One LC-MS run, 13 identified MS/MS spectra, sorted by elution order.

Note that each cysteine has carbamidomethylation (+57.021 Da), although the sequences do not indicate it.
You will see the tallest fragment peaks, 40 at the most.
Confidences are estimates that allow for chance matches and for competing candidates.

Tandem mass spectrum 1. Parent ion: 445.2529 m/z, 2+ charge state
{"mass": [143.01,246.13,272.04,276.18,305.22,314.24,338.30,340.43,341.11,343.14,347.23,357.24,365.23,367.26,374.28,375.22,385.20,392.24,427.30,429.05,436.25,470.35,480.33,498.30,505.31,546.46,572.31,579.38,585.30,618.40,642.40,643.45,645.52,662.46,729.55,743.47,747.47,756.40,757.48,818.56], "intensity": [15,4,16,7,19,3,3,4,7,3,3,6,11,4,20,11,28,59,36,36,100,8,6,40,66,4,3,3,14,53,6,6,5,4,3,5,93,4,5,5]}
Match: AAELLSSAK (very high)
Modifications: none; Monoisotopic mass: 888.4916 Da; Protein: Isochorismate synthase DhbC (dhbC, P45744); Residues whose order the peaks leave open: S7-A8
Identified fragments: [(143.01, "b2"), (272.04, "b3"), (305.22, "y3"), (357.24, "a4"), (365.23, "y7-H2O^2"), (367.26, "b4-H2O"), (374.28, "y7^2 or y4-H2O"), (385.20, "b4"), (392.24, "y4"), (436.25, "prec-H2O^2"), (470.35, "a5"), (480.33, "b5-H2O"), (498.30, "b5"), (505.31, "y5"), (585.30, "b6"), (618.40, "y6"), (729.55, "y7-H2O"), (743.47, "b8"), (747.47, "y7"), (818.56, "y8")]

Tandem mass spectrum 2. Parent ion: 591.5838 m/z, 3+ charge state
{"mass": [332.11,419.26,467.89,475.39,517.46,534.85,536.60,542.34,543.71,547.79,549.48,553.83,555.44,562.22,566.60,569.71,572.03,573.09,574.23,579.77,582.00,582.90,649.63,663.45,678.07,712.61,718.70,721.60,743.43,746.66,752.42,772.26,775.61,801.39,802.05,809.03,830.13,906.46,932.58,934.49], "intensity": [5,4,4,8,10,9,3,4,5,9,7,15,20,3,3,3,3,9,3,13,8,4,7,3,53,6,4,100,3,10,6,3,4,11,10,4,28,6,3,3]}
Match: GGGCSGLSYGMGFEHEK (very high)
Modifications: only the fixed ones; Monoisotopic mass: 1771.7294 Da; Protein: Uncharacterized protein SufA (sufA, O32113); Residues whose order the peaks leave open: G6-S8, G10-F13, E14-K17
Identified fragments: [(332.11, "b4"), (419.26, "b5"), (467.89, "y8^2"), (534.85, "y14^3"), (542.34, "y4"), (547.79, "y15-H2O^3"), (549.48, "y9^2"), (553.83, "y15^3"), (678.07, "y12^2"), (721.60, "y13^2"), (801.39, "y14^2"), (830.13, "y15^2"), (934.49, "y8")]

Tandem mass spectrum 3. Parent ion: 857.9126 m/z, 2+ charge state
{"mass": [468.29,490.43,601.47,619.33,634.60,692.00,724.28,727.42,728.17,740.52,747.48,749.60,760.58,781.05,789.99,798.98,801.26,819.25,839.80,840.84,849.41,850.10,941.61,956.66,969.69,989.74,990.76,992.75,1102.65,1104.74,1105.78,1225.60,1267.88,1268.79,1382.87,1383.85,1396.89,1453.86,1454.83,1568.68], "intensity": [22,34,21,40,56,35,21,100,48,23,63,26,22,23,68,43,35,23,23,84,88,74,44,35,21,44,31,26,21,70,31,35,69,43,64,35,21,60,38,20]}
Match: NFADYDEIKETIEK (very high)
Modifications: none; Monoisotopic mass: 1713.8097 Da; Protein: Disulfide bond formation protein D (bdbD, O32218); Residues whose order the peaks leave open: E7-I8, T11-E13
Identified fragments: [(490.43, "y4"), (601.47, "y5-H2O"), (619.33, "y5"), (634.60, "y10^2"), (692.00, "y11^2"), (727.42, "y12^2"), (747.48, "y6"), (801.26, "y13^2"), (989.74, "y8"), (990.76, "y8 M+1"), (1104.74, "y9"), (1105.78, "y9 M+1"), (1225.60, "b10"), (1267.88, "y10"), (1268.79, "y10 M+1"), (1382.87, "y11"), (1383.85, "y11 M+1"), (1453.86, "y12"), (1454.83, "y12 M+1"), (1568.68, "b13")]

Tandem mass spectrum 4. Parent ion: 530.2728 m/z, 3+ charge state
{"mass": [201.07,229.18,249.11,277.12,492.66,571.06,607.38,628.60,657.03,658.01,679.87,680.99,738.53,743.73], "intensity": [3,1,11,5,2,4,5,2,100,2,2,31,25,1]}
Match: LYGDEMLHLLQEK (high)
Modifications: none; Monoisotopic mass: 1587.7967 Da; Protein: 3-dehydroquinate synthase (aroB, P31102); Residues whose order the peaks leave open: G3-D4, E5-K13
Identified fragments: [(249.11, "a2"), (277.12, "b2"), (571.06, "y9^2"), (657.03, "y11^2"), (738.53, "y12^2")]

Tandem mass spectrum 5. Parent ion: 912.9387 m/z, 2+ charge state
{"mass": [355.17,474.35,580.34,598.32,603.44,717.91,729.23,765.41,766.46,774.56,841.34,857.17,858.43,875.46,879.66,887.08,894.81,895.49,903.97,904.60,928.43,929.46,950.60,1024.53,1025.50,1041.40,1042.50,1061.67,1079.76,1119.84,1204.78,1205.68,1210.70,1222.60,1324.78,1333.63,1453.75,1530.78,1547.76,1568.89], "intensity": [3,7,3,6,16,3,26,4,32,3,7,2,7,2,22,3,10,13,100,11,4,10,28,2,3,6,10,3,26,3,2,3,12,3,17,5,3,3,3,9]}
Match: QQDENMEALYETIIK (very high)
Modifications: none; Monoisotopic mass: 1823.8611 Da; Protein: Large ribosomal subunit assembly factor BipA (bipA, O07631); Residues whose order the peaks leave open: T12-K15
Identified fragments: [(355.17, "b3-NH3"), (474.35, "y4"), (598.32, "b5-NH3"), (603.44, "y5"), (729.23, "b6-NH3"), (766.46, "y6"), (858.43, "b7-NH3"), (875.46, "b7"), (879.66, "y7"), (903.97, "prec-H2O^2"), (928.43, "b8-H2O"), (929.46, "b8-NH3"), (950.60, "y8"), (1041.40, "b9-H2O"), (1042.50, "b9-NH3"), (1061.67, "y9-H2O"), (1079.76, "y9"), (1205.68, "b10-NH3"), (1210.70, "y10"), (1222.60, "b10"), (1324.78, "y11"), (1333.63, "b11-H2O"), (1453.75, "y12"), (1547.76, "b13-H2O"), (1568.89, "y13")]

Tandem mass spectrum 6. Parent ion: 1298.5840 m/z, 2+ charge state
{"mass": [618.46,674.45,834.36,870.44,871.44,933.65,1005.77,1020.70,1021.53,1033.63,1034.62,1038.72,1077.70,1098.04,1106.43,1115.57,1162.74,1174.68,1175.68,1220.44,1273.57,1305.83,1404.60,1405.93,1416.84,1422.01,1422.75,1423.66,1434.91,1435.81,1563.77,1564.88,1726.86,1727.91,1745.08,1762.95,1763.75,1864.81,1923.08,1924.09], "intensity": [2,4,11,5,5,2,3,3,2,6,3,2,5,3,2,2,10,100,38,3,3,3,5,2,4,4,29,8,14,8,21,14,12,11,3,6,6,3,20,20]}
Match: ALAECEPVYEEMPGWTEDITGAK (high)
Modifications: only the fixed ones; Monoisotopic mass: 2595.1509 Da; Protein: Adenylosuccinate synthetase (purA, P29726); Residues whose order the peaks leave open: A1-E6, P7-V8, T16-K23
Identified fragments: [(674.45, "b6"), (870.44, "b8"), (1020.70, "y9"), (1033.63, "b9"), (1034.62, "b9 M+1"), (1077.70, "y10"), (1162.74, "b10"), (1174.68, "y11"), (1175.68, "y11 M+1"), (1273.57, "b11-H2O"), (1305.83, "y12"), (1404.60, "b12-H2O"), (1416.84, "y13-H2O"), (1422.75, "b12"), (1423.66, "b12 M+1"), (1434.91, "y13"), (1435.81, "y13 M+1"), (1563.77, "y14"), (1564.88, "y14 M+1"), (1726.86, "y15"), (1727.91, "y15 M+1"), (1762.95, "b15"), (1763.75, "b15 M+1"), (1923.08, "y17"), (1924.09, "y17 M+1")]

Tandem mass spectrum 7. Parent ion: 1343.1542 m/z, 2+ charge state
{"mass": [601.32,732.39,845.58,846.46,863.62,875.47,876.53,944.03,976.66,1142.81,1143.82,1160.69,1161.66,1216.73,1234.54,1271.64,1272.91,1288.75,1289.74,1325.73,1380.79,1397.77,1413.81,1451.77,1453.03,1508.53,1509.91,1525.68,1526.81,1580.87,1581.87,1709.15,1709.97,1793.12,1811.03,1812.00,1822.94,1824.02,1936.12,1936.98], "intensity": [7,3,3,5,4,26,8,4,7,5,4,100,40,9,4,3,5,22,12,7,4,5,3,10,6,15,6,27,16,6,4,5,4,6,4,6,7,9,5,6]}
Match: EYVNLMINQEYQPSTPTFLNAGR (high)
Modifications: none; Monoisotopic mass: 2684.2905 Da; Protein: Ribonucleoside-diphosphate reductase subunit alpha (nrdE, P50620); Residues whose order the peaks leave open: E1-M6, N8-Q9, P13-S14, P16-R23
Identified fragments: [(601.32, "b5-H2O"), (732.39, "b6-H2O"), (845.58, "b7-H2O"), (846.46, "b7-NH3"), (863.62, "b7"), (875.47, "y8"), (876.53, "y8 M+1"), (976.66, "y9"), (1142.81, "y11-H2O"), (1143.82, "y11-H2O M+1"), (1160.69, "y11"), (1161.66, "y11 M+1"), (1216.73, "b10-H2O"), (1234.54, "b10"), (1271.64, "y12-NH3"), (1288.75, "y12"), (1289.74, "y12 M+1"), (1380.79, "b11-NH3"), (1397.77, "b11"), (1451.77, "y13"), (1525.68, "b12"), (1526.81, "b12 M+1"), (1580.87, "y14"), (1581.87, "y14 M+1"), (1811.03, "b15"), (1822.94, "y16"), (1824.02, "y16 M+1"), (1936.12, "y17"), (1936.98, "y17 M+1")]

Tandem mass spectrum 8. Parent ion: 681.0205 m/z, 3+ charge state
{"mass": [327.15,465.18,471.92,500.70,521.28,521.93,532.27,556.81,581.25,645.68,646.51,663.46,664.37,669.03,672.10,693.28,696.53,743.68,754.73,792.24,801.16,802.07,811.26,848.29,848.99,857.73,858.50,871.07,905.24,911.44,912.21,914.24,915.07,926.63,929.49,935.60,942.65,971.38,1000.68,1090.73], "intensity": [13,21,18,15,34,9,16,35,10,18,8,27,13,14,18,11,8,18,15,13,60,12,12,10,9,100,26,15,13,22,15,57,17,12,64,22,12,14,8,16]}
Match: RFPDIELAVAPDDIQWR (high)
Modifications: none; Monoisotopic mass: 2040.0429 Da; Protein: Polyketide biosynthesis cytochrome P450 PksS (pksS, O31785); Residues whose order the peaks leave open: R1-A8, P11-R17
Identified fragments: [(465.18, "y7^2"), (471.92, "b8^2"), (500.70, "y8^2"), (521.28, "b9^2"), (556.81, "b10^2"), (911.44, "y7-H2O"), (929.49, "y7"), (942.65, "b8"), (1000.68, "y8")]

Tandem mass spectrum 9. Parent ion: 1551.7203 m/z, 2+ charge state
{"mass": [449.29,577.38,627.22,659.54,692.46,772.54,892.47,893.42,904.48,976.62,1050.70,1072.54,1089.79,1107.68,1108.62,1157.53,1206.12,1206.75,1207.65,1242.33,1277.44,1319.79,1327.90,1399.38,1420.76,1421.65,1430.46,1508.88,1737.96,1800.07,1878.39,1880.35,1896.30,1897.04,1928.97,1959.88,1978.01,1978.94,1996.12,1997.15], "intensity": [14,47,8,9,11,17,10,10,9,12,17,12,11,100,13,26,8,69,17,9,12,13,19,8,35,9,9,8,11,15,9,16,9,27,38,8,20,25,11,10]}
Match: TVTFVELPDGDEESYTIVGSAEADPFEGK (high)
Modifications: none; Monoisotopic mass: 3101.4241 Da; Protein: Transcription elongation factor GreA (greA, P80240); Residues whose order the peaks leave open: T1-F4, V5-D11, E13-Y15, S20-A21, E22-A23, P25-K29
Identified fragments: [(449.29, "b4"), (577.38, "y5"), (659.54, "b6-H2O"), (692.46, "y6"), (772.54, "b7-H2O"), (892.47, "y8"), (1050.70, "y10"), (1107.68, "y11"), (1108.62, "y11 M+1"), (1206.75, "y12"), (1207.65, "y12 M+1"), (1319.79, "y13"), (1327.90, "y25^2"), (1420.76, "y14"), (1421.65, "y14 M+1"), (1800.07, "y17"), (1897.04, "b17"), (1928.97, "y18"), (1978.01, "b18-H2O"), (1978.94, "b18-H2O M+1"), (1996.12, "b18"), (1997.15, "b18 M+1")]

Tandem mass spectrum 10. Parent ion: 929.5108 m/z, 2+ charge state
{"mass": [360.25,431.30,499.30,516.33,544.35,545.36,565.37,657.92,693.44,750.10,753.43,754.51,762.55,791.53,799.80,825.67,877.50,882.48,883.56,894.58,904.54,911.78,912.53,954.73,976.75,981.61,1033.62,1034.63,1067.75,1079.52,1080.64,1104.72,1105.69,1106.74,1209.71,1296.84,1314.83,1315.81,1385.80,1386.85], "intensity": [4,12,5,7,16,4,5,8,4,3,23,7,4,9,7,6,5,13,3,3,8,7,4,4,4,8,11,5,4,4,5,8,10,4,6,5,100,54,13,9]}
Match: LFVLAPLAEICQQVEK (very high)
Modifications: only the fixed ones; Monoisotopic mass: 1857.0070 Da; Protein: 2-amino-4-hydroxy-6-hydroxymethyldihydropteridine pyrophosphokinase (folK, P29252); Residues whose order the peaks leave open: L1-V3, P6-L7, C11-K16
Identified fragments: [(360.25, "b3"), (516.33, "a5"), (657.92, "y11^2"), (693.44, "y12^2"), (750.10, "y13^2"), (791.53, "y6"), (825.67, "b8"), (904.54, "y7"), (954.73, "b9"), (1033.62, "y8"), (1034.63, "y8 M+1"), (1067.75, "b10"), (1104.72, "y9"), (1209.71, "b11-H2O"), (1296.84, "y11-H2O"), (1314.83, "y11"), (1315.81, "y11 M+1"), (1385.80, "y12"), (1386.85, "y12 M+1")]

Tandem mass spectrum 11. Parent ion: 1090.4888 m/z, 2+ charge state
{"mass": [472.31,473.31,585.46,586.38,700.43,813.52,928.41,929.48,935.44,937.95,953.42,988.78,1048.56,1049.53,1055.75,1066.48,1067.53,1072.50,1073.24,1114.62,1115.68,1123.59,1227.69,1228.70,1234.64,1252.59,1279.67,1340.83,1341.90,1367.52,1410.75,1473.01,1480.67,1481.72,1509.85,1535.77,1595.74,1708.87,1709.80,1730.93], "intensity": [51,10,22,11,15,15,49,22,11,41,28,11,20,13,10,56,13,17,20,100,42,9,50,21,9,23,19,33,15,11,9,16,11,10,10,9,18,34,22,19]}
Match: CCESGDMLIWDIDLPEVK (very high)
Modifications: only the fixed ones; Monoisotopic mass: 2178.9636 Da; Protein: Diaminopimelate decarboxylase (lysA, P23630); Residues whose order the peaks leave open: C1-E3, S4-M7, P15-K18
Identified fragments: [(472.31, "y4"), (473.31, "y4 M+1"), (585.46, "y5"), (700.43, "y6"), (813.52, "y7"), (928.41, "y8"), (929.48, "y8 M+1"), (935.44, "b8-H2O"), (953.42, "b8"), (1048.56, "b9-H2O"), (1049.53, "b9-H2O M+1"), (1066.48, "b9"), (1067.53, "b9 M+1"), (1114.62, "y9"), (1115.68, "y9 M+1"), (1227.69, "y10"), (1228.70, "y10 M+1"), (1234.64, "b10-H2O"), (1252.59, "b10"), (1340.83, "y11"), (1341.90, "y11 M+1"), (1367.52, "b11"), (1480.67, "b12"), (1481.72, "b12 M+1"), (1595.74, "b13"), (1708.87, "b14"), (1709.80, "b14 M+1"), (1730.93, "y15")]

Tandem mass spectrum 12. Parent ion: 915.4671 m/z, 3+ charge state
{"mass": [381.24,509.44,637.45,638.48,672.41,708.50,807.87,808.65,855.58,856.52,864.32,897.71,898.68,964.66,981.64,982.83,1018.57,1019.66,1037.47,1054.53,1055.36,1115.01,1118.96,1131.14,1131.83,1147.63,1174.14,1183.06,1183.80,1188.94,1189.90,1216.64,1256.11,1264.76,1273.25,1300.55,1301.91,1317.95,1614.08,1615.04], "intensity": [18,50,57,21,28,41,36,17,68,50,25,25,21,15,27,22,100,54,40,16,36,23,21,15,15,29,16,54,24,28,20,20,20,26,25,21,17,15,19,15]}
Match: SILDNEPVIDFALGELYFAQGAYAK (high)
Modifications: none; Monoisotopic mass: 2743.3745 Da; Protein: TPR repeat-containing protein YpiA (ypiA, P54389); Residues whose order the peaks leave open: S1-E6, P7-I9, D10-E15, G21-A22, Y23-K25
Identified fragments: [(381.24, "y3"), (509.44, "y5"), (637.45, "y6"), (638.48, "y6 M+1"), (672.41, "b6"), (708.50, "y7"), (807.87, "b15^2"), (855.58, "y8"), (864.32, "b16^2"), (964.66, "b9-NH3"), (981.64, "b9"), (1018.57, "y9"), (1019.66, "y9 M+1"), (1037.47, "y19^2"), (1054.53, "b19^2"), (1118.96, "b20^2"), (1131.83, "y10"), (1183.06, "b22^2")]

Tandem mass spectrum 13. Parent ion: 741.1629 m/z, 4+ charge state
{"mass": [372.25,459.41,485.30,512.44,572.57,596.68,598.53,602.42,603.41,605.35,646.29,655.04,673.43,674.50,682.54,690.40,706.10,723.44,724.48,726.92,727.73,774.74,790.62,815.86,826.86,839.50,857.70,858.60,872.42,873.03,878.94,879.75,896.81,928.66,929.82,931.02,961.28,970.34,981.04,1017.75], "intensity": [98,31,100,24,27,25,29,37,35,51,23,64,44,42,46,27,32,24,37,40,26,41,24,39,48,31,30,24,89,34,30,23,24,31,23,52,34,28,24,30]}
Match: TLISNPVNIADAVAEADLLICAVLIPGAK (high)
Modifications: only the fixed ones; Monoisotopic mass: 2960.6256 Da; Protein: Alanine dehydrogenase (ald, Q08352); Residues whose order the peaks leave open: T1-N8, I9-A10, D11-A14, E15-A16, D17-L19, C21-V23, P26-K29
Identified fragments: [(372.25, "y4"), (485.30, "y5"), (598.53, "y6"), (690.40, "b14^2"), (790.62, "b16^2"), (839.50, "b8"), (928.66, "y9"), (929.82, "y9 M+1"), (961.28, "b19^2"), (970.34, "y19^2"), (1017.75, "b20^2")]

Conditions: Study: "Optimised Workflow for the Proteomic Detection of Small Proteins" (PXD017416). The sample under study is from Bacillus subtilis subsp. subtilis str. 168. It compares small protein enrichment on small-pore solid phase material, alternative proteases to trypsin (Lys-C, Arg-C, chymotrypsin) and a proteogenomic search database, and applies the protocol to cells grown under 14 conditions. Sample details: strain: 168 trp+; material: cells; extract: trypsin digest; method: LTQ Orbitrap Elite, CID. The enzyme used for digestion was trypsin. Frag. method: CID. Low-resolution MS/MS; allow 0.5 m/z on fragment masses.